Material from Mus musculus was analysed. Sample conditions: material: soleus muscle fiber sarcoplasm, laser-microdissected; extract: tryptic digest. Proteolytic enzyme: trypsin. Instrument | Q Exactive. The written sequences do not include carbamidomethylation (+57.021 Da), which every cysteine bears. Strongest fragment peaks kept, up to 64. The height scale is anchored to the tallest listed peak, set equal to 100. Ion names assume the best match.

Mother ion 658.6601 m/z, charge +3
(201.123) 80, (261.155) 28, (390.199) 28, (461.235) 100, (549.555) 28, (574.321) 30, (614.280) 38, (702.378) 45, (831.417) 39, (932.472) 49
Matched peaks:
- 461.235: y5
- 201.123: internal-IS
- 932.472: y9
- 702.378: y7
- 831.417: y8
- 614.280: b5
- 574.321: y6
- 261.155: y3
Match: NLQEEISDLTEQLGE[Methyl]GGK
ID confidence: very weak
Close rivals: none